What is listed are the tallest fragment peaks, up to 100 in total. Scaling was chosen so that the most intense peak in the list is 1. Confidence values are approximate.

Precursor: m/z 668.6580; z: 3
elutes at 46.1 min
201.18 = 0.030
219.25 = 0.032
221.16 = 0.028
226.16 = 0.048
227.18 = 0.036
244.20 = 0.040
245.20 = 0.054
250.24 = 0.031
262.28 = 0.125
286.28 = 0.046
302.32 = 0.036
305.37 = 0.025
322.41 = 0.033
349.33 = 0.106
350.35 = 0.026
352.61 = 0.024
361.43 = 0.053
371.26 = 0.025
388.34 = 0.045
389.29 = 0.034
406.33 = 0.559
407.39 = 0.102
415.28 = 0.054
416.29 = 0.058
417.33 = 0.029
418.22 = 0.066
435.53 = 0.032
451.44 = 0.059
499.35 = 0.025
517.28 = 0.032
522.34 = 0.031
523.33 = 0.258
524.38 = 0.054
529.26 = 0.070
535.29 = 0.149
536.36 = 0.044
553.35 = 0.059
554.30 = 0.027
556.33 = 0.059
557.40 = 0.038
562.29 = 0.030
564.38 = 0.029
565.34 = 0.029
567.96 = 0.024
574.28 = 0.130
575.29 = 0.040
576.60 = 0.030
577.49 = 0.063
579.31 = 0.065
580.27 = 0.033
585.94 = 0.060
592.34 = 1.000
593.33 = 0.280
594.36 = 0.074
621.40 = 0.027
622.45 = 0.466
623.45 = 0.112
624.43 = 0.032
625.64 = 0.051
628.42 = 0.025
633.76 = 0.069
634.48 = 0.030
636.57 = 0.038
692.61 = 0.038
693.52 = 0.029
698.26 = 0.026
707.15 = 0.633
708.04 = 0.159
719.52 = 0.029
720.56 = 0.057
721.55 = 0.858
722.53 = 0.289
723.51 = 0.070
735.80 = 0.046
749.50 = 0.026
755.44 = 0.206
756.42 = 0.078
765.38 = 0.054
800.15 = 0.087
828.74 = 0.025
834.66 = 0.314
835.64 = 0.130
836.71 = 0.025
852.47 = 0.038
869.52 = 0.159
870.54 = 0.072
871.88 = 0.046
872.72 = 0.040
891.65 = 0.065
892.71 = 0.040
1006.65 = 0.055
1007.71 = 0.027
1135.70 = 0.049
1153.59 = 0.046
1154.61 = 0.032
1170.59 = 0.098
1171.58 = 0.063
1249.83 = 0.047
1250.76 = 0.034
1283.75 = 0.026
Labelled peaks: 592.34 y6, 721.55 b3, 707.15 b9^2, 406.33 y4, 622.45 b2, 834.66 b4, 722.53 b3 isotope, 593.33 y6 isotope, 523.33 b1, 755.44 y7, 869.52 y8, 535.29 y5, 835.64 b4 isotope, 574.28 y6-H2O, 262.28 y2, 623.45 b2 isotope, 349.33 y3, 407.39 y4 isotope, 1170.59 y11, 800.15 b11^2, 756.42 y7 isotope, 870.54 y8 isotope, 891.65 b5, 1171.58 y11 isotope, 585.94 y11^2, 1006.65 b6, 245.20 y2-NH3, 524.38 b1 isotope, 1135.70 b7, 1249.83 b8, 388.34 y4-H2O, 536.36 y5 isotope, 244.20 y2-H2O, 892.71 b5 isotope, 575.29 y6-H2O isotope, 1250.76 b8 isotope, 1007.71 b6 isotope, 350.35 y3 isotope, 1283.75 y12
Sequences that fit:
1. [iTRAQ8plex]-W[Dioxidation]VVIGDENYGEGSSR (90%)
PTMs: an iTRAQ 8-plex tag on the N-terminus and dioxidation on W1; Calculated monoisotopic mass: 2002.9539 Da; Precursor error: -0.9 ppm; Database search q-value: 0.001; Protein: Aconitate hydratase, mitochondrial (Aco2, Q9ER34); Order not shown by the fragments: S14-R15

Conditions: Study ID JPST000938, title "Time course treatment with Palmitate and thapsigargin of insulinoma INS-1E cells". Derived from Rattus rattus. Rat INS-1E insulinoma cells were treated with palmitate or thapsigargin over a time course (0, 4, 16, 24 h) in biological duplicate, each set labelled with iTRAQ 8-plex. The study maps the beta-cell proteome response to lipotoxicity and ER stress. Cleavage enzyme: trypsin. Fragmentation by CID; spectra measured on LTQ Orbitrap Velos. Low-resolution MS/MS; allow 0.5 m/z on fragment masses.